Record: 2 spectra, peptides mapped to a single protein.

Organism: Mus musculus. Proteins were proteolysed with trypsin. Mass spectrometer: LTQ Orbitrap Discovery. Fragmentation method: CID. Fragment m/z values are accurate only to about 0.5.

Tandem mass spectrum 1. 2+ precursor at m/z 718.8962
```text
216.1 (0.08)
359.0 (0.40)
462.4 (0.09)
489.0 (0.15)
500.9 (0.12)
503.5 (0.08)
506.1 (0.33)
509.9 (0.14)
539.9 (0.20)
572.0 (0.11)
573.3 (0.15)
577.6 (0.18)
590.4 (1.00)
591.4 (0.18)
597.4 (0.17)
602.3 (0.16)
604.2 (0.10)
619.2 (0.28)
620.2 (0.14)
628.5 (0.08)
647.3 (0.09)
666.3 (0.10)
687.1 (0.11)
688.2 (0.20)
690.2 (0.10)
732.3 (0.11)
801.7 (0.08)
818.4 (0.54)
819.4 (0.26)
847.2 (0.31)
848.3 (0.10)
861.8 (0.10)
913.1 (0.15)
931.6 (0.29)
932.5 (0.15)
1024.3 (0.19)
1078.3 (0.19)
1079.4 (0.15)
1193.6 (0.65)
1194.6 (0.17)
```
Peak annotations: y_5 590.4 | y_7 +LD 818.4 | y_8 +L 931.6 | y_9 +F 1078.3 | y_9++ 539.9 | y_10 +D 1193.6 | y_10++ 597.4 | b_3 +(+57.02)-SVD 359.0 | b_4 +F 506.1 | b_5 +L 619.2 | b_6 +L 732.3 | b_7 +D 847.2 | y_5-NH3 573.3 | y_6-NH3 688.2 | a_2 216.1 | y_5 M+1 591.4 | b_5 M+1 620.2 | y_7 M+1 819.4 | b_7 M+1 848.3 | y_8 M+1 932.5 | y_9 M+1 1079.4 | y_10 M+1 1194.6
Putative peptide: (+57.02)-SVDFLLDSSLRK
Estimated confidence: 90%

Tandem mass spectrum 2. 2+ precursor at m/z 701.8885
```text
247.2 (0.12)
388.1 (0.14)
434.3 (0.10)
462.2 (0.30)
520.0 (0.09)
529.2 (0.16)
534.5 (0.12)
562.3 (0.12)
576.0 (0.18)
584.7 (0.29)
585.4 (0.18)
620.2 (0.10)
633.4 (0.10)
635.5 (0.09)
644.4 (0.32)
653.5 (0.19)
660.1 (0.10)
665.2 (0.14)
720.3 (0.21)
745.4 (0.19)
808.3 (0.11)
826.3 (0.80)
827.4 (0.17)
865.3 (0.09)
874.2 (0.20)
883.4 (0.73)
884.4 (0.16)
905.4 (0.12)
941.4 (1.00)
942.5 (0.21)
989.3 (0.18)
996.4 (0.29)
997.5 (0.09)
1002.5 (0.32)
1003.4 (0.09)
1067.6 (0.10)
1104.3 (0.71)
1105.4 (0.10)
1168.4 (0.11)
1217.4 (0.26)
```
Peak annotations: y_5 529.2 | y_9 941.4 | y_10 +Y 1104.3 | b_3 +(+57.02)-KLY 462.2 | b_6 +PSV 745.4 | b_7 +E 874.2 | b_8 +K 1002.5 | b_11++ +PST 644.4 | y_8-H2O 826.3 | y_8-H2O M+1 827.4 | y_9 M+1 942.5 | b_8 M+1 1003.4 | y_10 M+1 1105.4
Putative peptide: (+57.02)-KLYPSVEKPSTP
Estimated confidence: 85%

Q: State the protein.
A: Mitochondrial fission process protein 1 (Mtfp1, Q9CRB8).

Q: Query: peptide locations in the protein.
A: SVDFLLDSSLRK (144-155), KLYPSVEKPSTP (155-166).

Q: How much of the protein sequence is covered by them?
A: 23 of 166 residues, which is 14%.